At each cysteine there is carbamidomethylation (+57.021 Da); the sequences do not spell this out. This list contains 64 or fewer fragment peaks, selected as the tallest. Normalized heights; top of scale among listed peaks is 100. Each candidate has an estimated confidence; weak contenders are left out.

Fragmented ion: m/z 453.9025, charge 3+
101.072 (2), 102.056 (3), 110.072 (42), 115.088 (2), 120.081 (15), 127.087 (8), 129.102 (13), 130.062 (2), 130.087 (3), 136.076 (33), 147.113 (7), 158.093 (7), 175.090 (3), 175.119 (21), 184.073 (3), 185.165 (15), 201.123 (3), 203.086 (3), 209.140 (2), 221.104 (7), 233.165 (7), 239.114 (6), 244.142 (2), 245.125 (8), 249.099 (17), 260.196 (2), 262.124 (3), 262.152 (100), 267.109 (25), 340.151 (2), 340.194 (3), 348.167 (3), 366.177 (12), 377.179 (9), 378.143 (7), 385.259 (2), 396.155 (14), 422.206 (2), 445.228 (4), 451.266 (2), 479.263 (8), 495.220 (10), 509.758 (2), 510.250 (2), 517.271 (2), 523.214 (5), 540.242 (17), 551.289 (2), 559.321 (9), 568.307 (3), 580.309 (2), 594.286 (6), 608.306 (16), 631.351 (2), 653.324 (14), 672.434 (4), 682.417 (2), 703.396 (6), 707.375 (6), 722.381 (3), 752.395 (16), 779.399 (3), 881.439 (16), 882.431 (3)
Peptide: IVEHEVIYDSR [very strong]
Modified residues: none | Chemical formula: C60H94N16O20 | Theoretical neutral mass: 1358.6830 Da | Precursor mass error: +1.9 ppm | Cleavages seen: 8 of 10 | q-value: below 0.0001 | Protein: DUF8035 domain-containing protein (NCU00627, Q7SI25) | Taxon: Neurospora crassa | Residues the ladder does not order: I1-E3
Interpreted peaks:
  175.119 y1
  262.152 y2
  377.179 y3
  540.242 y4
  653.324 y5
  752.395 y6
  881.439 y7
  509.758 y8++
  479.263 b4
  608.306 b5
  707.375 b6
  158.093 y1-NH3
  244.142 y2-H2O
  245.125 y2-NH3
  523.214 y4-NH3
  185.165 a2
  451.266 a4
  580.309 a5
  239.114 internal-EH-CO
  249.099 internal-EH-H2O
  267.109 internal-EH
  348.167 internal-VEH-H2O
  366.177 internal-VEH
  378.143 internal-EHE-H2O
  396.155 internal-EHE
  495.220 internal-VEHE
  102.056 E immonium
  110.072 H immonium
  136.076 Y immonium

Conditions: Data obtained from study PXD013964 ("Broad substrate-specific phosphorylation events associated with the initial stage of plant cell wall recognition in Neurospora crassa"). The sample was sourced from Neurospora crassa. Sample details: strain: FGSC 2489; genotype: wild type; medium: Vogel's salts, pre-grown on 2% sucrose; treatment: cellobiose; dose: 0.5%; time: 2 minute. Protein cleavage by trypsin. Source instrument: Q Exactive.